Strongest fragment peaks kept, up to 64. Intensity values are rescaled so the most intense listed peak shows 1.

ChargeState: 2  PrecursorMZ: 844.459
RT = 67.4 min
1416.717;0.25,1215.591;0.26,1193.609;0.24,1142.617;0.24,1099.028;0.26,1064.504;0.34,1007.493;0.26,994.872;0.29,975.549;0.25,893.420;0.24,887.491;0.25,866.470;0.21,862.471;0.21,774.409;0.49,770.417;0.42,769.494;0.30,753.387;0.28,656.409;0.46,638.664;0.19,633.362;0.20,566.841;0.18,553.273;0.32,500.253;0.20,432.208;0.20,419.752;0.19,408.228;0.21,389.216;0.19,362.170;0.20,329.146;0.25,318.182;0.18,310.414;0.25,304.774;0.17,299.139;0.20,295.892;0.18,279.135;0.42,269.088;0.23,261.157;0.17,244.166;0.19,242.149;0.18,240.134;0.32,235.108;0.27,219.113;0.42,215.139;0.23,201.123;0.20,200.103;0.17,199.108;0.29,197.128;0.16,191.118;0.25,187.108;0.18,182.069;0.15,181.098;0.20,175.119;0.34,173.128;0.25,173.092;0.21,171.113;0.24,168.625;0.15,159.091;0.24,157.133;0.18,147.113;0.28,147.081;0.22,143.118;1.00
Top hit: IGGSGGGGGLLGGLGGLFGGK
Confidence: 0.90
Calculated monoisotopic mass: 1686.9053 Da | Cleavages seen: 6 of 20 | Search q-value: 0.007 | Species: Drosophila melanogaster | Measured neutral mass: 1686.903 Da | Order not fixed by the main ion series: I1-G2, G3-L10, G12-L17
Fragment assignments: a2 at 143.118 | y1 at 147.113 | b2 at 171.113 | y2-NH3 at 187.108 | y3 at 261.157 | y4 at 408.228 | y10 at 862.471 | y11 at 975.549

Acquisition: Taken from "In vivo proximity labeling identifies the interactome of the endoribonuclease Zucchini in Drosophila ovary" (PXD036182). Sample from Drosophila melanogaster. Recorded for this sample: material: ovary; extract: streptavidin-enriched biotinylated peptides. Proteins were digested with trypsin. Instrument and fragmentation method: Orbitrap Eclipse, HCD.